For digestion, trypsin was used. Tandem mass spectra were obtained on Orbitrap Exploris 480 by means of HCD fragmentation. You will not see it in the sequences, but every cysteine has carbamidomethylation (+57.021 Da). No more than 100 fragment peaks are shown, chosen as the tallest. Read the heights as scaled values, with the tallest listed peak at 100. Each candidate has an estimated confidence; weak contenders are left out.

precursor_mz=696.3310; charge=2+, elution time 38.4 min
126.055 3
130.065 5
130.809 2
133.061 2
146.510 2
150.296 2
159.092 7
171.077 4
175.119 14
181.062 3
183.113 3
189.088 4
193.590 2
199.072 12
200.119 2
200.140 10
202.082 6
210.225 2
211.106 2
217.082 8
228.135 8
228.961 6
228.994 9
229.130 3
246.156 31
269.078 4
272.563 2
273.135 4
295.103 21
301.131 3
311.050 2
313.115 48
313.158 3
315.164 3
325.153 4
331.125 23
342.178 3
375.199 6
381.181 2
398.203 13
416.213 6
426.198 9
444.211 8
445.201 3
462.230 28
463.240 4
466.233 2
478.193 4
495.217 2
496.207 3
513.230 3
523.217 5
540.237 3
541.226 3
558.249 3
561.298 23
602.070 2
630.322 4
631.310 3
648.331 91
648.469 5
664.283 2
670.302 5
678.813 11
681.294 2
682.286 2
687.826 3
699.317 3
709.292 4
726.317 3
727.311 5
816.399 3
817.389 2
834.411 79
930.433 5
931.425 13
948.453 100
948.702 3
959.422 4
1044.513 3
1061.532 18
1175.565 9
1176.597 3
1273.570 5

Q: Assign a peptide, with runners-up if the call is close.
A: ESNLNWSVSEAR, probability 0.99

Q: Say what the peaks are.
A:
948.453  y8
648.331  y6
834.411  y7
313.115  b3-H2O
246.156  y2
462.230  y4
331.125  b3
561.298  y5
1061.532  y9
175.119  y1
931.425  y8-NH3
199.072  b2-H2O
200.140  internal-NL-CO
426.198  b4-H2O
217.082  b2
228.135  internal-NL
444.211  b4
159.092  imm(W)
202.082  internal-SN
416.213  a4
375.199  y3
930.433  b8
727.311  b6-NH3
273.135  internal-NW-CO
630.322  y6-H2O
189.088  a2
541.226  b5-NH3
301.131  internal-NW
229.130  y2-NH3
558.249  b5
687.826  prec-NH3++
1044.513  y9-NH3
445.201  y4-NH3
726.317  b6-H2O
540.237  b5-H2O
342.178  internal-NLN
631.310  y6-NH3
315.164  internal-SNL
816.399  y7-H2O
817.389  y7-NH3